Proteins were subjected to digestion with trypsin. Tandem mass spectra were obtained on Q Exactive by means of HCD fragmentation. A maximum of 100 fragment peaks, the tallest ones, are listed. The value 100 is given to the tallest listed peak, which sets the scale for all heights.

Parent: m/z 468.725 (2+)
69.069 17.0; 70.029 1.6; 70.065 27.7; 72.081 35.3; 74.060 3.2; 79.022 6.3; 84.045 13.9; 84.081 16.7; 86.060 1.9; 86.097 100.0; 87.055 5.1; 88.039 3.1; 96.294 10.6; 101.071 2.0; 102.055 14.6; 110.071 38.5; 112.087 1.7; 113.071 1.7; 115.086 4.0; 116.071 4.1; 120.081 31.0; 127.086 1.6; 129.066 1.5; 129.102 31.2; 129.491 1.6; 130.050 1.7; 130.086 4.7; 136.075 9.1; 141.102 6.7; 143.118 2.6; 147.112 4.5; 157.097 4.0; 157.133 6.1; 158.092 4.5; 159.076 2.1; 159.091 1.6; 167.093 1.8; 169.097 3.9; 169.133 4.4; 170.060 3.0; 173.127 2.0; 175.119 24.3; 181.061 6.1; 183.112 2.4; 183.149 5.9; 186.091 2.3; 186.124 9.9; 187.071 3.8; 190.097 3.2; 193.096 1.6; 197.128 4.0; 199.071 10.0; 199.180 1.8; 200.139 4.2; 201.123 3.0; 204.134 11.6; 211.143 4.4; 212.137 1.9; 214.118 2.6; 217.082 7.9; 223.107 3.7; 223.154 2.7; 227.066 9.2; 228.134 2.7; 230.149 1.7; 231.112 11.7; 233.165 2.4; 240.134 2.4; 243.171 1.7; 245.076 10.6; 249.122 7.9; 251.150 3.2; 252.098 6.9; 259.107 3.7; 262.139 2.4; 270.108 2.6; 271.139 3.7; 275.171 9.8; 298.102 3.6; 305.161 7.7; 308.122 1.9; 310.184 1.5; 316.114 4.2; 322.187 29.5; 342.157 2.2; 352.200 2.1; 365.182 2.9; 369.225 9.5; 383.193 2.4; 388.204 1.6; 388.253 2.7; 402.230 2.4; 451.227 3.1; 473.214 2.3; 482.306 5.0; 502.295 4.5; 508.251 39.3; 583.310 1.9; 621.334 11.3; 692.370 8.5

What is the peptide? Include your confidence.
EDALGEFR (0.99)

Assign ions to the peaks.
  84.045 E-H2O immonium
  86.097 L/I immonium
  88.039 D immonium
  102.055 a1
  112.087 R-NH3 immonium
  120.081 F immonium
  158.092 y1-NH3
  175.119 y1
  217.082 a2
  227.066 b2-H2O
  245.076 b2
  298.102 b3-H2O
  305.161 y2-NH3
  316.114 b3
  322.187 y2
  451.227 y3
  508.251 y4
  621.334 y5
  692.370 y6

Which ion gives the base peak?
That's L/I immonium at m/z 86.097, in other words the immonium ion of leucine or isoleucine.